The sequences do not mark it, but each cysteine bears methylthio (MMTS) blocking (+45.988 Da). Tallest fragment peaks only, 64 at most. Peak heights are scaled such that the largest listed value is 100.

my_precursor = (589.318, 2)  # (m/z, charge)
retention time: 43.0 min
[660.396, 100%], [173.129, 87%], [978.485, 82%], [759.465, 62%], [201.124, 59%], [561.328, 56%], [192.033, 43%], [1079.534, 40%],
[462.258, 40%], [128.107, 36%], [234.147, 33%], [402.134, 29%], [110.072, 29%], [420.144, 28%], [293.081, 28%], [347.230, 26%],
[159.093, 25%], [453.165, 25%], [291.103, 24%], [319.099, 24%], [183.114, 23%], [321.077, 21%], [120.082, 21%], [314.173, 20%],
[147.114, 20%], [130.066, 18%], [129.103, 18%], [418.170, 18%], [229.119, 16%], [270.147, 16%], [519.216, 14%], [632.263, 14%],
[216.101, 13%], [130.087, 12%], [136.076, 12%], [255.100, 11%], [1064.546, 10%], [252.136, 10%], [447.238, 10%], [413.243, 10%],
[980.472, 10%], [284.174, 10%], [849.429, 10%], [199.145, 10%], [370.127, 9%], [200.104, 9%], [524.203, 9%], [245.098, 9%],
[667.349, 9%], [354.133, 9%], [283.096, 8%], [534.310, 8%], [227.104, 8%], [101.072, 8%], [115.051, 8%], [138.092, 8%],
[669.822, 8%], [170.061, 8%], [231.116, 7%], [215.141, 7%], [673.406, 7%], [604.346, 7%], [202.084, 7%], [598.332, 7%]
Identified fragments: 110.072 immonium H | 120.082 immonium F | 129.103 y1-H2O | 130.087 y1-NH3 | 136.076 immonium Y | 147.114 y1 | 201.124 a2 | 229.119 b2 | 284.174 y2 | 447.238 y3 | 673.406 y5 | 1064.546 y8
ID: LDEFLIYHK, probability 90%
Theoretical neutral mass: 1176.6179 Da
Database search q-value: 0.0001
Protein: Small ribosomal subunit protein mS27 (MRP13, P12686)
Taxon: Saccharomyces cerevisiae
Residues the ladder does not order: E3-F4

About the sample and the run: The sample comes from Saccharomyces cerevisiae. The study screens AMPylated (and phosphorylated) proteins in yeast mitochondria from wild-type cells and cells lacking the SelO-family AMPylase Fmp40. Percoll-purified mitochondria from both strains were analysed label-free, alongside Trx3-myc pull-downs from both backgrounds. A role for Atp16 serine 29 modification in ATP synthase coupling was then tested with point mutants. Sample details: material: mitochondria; method: Orbitrap Exploris 480, DDA positive mode. Digestion of the proteins employed trypsin.